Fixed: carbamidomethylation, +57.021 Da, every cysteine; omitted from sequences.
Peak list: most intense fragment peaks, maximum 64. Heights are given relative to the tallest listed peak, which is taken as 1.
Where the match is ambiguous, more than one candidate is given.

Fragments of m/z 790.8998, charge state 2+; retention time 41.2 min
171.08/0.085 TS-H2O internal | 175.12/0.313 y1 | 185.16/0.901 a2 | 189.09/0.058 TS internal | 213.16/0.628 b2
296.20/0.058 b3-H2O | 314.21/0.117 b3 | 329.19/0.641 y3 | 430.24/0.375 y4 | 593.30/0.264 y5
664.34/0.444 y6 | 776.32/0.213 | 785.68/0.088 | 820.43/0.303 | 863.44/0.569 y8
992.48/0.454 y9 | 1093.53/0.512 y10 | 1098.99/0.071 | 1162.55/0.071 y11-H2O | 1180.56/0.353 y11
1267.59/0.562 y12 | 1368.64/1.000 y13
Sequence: VITSSTEAQAYTPGR
Chance of being right: 0.99
Other candidates: none
Modifications: none; Molecular formula: C67H109N19O25; Monoisotopic mass: 1579.7842 Da; Explained intensity: 92%; Bonds covered: 11 of 14; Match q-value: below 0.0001; Measured neutral mass: 1579.785 Da

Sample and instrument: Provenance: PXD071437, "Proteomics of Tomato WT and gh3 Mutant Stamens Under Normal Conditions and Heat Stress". The sample was sourced from Solanum lycopersicum. Conditions of this sample: strain: Micro-Tom; material: stamens from 10 mm floral buds. Protease: trypsin. Instrument of acquisition: Q Exactive.